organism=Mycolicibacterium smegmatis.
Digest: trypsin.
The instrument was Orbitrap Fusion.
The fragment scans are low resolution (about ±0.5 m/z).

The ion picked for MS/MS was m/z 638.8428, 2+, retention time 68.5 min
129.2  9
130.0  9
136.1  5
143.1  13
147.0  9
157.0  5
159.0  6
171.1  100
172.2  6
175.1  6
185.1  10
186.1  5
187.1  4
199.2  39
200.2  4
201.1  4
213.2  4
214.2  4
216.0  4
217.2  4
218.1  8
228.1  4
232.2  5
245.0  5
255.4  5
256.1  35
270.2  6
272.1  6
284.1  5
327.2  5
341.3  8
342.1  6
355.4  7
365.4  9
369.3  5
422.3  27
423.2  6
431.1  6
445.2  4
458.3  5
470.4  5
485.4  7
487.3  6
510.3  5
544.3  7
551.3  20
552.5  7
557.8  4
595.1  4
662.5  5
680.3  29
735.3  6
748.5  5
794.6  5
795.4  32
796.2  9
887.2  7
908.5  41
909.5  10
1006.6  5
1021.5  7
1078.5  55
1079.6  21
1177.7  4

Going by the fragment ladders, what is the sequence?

Precursor record: m/z 638.8428 | charge 2+ | neutral mass 1275.671 Da.

y series (read from the C-terminus; start 19.018, water plus a proton):
y1 147.0: +128.0 = K/Q
y2 218.1: +71.1 = A
y3 365.4: +147.3 = F
y4 422.3: +56.9 = G
y5 551.3: +129.0 = E
y6 680.3: +129.0 = E
y7 795.4: +115.1 = D
y8 908.5: +113.1 = L/I
y9 1021.5: +113.0 = L/I
y10 1078.5: +57.0 = G
y11 1177.7: +99.2 = V
MH+ - last y ion: 99.0 = V

b ladder as read from the N-terminus, with a proton (1.007) as the base:
b2 199.2: +198.2 = a mass that would fit P + T, or V + V
b3 256.1: +56.9 = G
b4 369.3: +113.2 = L/I

The spectrum is assigned to VVGLLDEEGFAK, calculated mass 1275.671 Da. The mass differences alone cannot distinguish L from I or K from Q.

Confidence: firm
Annotation:
y1	147.0
y2	218.1
y3	365.4
y4	422.3
y5	551.3
y6	680.3
y7	795.4
y8	908.5
y9	1021.5
y10	1078.5
y11	1177.7
b2	199.2
b3	256.1
b4	369.3
y1-H2O	129.2
y1-NH3	130.0
a2	171.1
a3	228.1
a4	341.3
y4 iso1	423.2
y5 iso1	552.5
y7 iso1	796.2
y8 iso1	909.5
y10 iso1	1079.6